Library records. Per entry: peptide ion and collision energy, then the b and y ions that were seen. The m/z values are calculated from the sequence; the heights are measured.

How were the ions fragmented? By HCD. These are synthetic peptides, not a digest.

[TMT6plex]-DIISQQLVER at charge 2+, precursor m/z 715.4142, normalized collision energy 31
175.119   879 "y1"
304.162   110 "y2"
345.197   999 "b1"
403.230   90 "y3"
458.281   689 "b2"
516.314   110 "y4"
571.365   809 "b3"
644.373   110 "y5"
658.397   310 "b4"
772.431   140 "y6"
786.456   380 "b5"
859.463   709 "y7"
914.514   819 "b6"
972.547   719 "y8"
1027.599   500 "b7"
1085.631   849 "y9"
1126.667   300 "b8"
1255.710   420 "b9"

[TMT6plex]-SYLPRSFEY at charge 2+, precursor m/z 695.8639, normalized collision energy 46
182.081   80 "y1"
317.202   420 "b1"
423.755   60 "b5^2+"
467.271   10 "b6^2+"
480.266   999 "b2"
593.350   889 "b3"
605.327   20 "b8^2+"
690.402   30 "b4"
701.325   20 "y5"
798.378   150 "y6"
911.462   70 "y7"
1074.526   60 "y8"

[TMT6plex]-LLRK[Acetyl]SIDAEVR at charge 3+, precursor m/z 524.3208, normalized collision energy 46
175.119   779 "y1"
274.187   969 "y2"
306.723   80 "b3^2+"
343.254   300 "b1"
391.776   20 "b4^2+"
403.230   30 "y3"
435.292   80 "b5^2+"
456.338   180 "b2"
474.267   509 "y4"
491.834   60 "b6^2+"
549.348   999 "b7^2+"
584.866   130 "b8^2+"
589.294   260 "y5"
612.439   360 "b3"
649.388   80 "b9^2+"
702.378   80 "y6"
789.410   180 "y7"
959.516   80 "y8"
1097.688   40 "b7"

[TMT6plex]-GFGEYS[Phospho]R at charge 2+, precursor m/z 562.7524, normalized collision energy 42
175.119   649 "y1"
287.192   300 "b1"
434.260   380 "b2"
491.282   649 "b3"
620.324   999 "b4"
783.387   80 "b5"

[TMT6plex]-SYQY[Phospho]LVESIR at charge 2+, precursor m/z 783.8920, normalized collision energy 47
175.119   999 "y1"
288.203   170 "y2"
317.202   569 "b1"
375.235   460 "y3"
480.266   350 "b2"
504.278   150 "y4"
603.346   80 "y5"
608.324   869 "b3"
716.430   60 "y6"
851.354   330 "b4"
959.460   10 "y7"
964.438   120 "b5"
1063.506   20 "b6"
1250.582   10 "y9"

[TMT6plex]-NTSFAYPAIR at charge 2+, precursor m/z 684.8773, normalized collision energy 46
175.119   999 "y1"
288.203   80 "y2"
310.182   30 "y5^2+"
344.213   360 "b1"
445.261   240 "b2"
456.293   260 "y4"
532.293   529 "b3"
619.356   80 "y5"
679.361   709 "b4"
690.393   60 "y6"
750.398   689 "b5"
837.462   50 "y7"
913.462   160 "b6"
924.494   70 "y8"
1025.542   20 "y9"

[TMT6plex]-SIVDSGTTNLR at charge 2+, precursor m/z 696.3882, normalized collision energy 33
175.119   390 "y1"
288.203   80 "y2"
317.202   450 "b1"
402.246   30 "y3"
430.286   320 "b2"
503.294   30 "y4"
529.355   200 "b3"
644.382   879 "b4"
661.363   90 "y6"
731.414   90 "b5"
748.395   999 "y7"
788.435   140 "b6"
863.422   190 "y8"
889.483   120 "b7"
962.490   230 "y9"
990.531   70 "b8"
1075.574   130 "y10"
1104.573   120 "b9"
1217.657   90 "b10"

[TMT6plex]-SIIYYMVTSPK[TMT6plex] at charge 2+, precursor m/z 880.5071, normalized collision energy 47
317.202   999 "b1"
376.276   150 "y1"
430.286   579 "b2"
473.328   270 "y2"
543.370   320 "b3"
560.361   40 "y3"
661.408   20 "y4"
706.434   160 "b4"
869.497   60 "b5"
1000.538   20 "b6"

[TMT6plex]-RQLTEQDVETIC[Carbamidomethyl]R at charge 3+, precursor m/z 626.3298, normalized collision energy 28
175.119   150 "y1"
335.150   40 "y2"
364.734   60 "b4^2+"
429.256   310 "b5^2+"
448.234   50 "y3"
493.285   140 "b6^2+"
549.281   220 "y4"
550.799   999 "b7^2+"
600.333   200 "b8^2+"
664.854   270 "b9^2+"
678.324   220 "y5"
715.378   170 "b10^2+"
771.920   110 "b11^2+"
777.392   320 "y6"
851.935   70 "b12^2+"
892.419   120 "y7"
1020.478   90 "y8"

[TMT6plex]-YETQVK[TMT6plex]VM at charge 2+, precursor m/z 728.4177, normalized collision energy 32
393.234   230 "b1"
522.276   350 "b2"
604.358   999 "b6^2+"
606.385   340 "y3"
623.324   110 "b3"
653.892   779 "b7^2+"
705.453   170 "y4"
751.382   330 "b4"
833.512   130 "y5"
850.451   360 "b5"
934.559   350 "y6"
1063.602   350 "y7"

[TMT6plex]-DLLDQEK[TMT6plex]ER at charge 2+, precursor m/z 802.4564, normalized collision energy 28
175.119   539 "y1"
304.162   60 "y2"
345.197   929 "b1"
458.281   360 "b2"
459.764   310 "y5^2+"
517.277   40 "y6^2+"
571.365   280 "b3"
573.819   30 "y7^2+"
630.361   609 "y8^2+"
650.879   50 "b7^2+"
661.419   300 "y3"
686.392   999 "b4"
715.401   170 "b8^2+"
790.462   80 "y4"
814.451   100 "b5"
918.521   779 "y5"
943.493   190 "b6"
1033.548   230 "y6"
1146.632   230 "y7"
1259.716   370 "y8"
1300.751   60 "b7"
1429.794   380 "b8"

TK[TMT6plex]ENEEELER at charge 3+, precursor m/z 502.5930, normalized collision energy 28
175.119   350 "y1"
294.681   80 "b3^2+"
304.162   290 "y2"
351.703   160 "b4^2+"
416.224   320 "b5^2+"
417.246   480 "y3"
459.313   959 "b2"
459.712   80 "y7^2+"
480.745   100 "b6^2+"
545.267   50 "b7^2+"
546.288   779 "y4"
588.355   460 "b3"
675.331   999 "y5"
702.398   100 "b4"
702.862   80 "y9^2+"
804.373   390 "y6"
918.416   150 "y7"
1047.459   40 "y8"

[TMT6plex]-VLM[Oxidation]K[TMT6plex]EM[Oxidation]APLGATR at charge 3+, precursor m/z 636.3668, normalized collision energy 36
175.119   999 "y1"
329.239   874 "b1"
404.225   125 "y4"
442.323   375 "b2"
538.333   250 "b5^2+"
611.851   125 "b6^2+"
614.362   874 "y6"
647.369   250 "b7^2+"
659.871   125 "y10^2+"
685.399   500 "y7"
780.948   125 "b10^2+"
789.931   125 "y12^2+"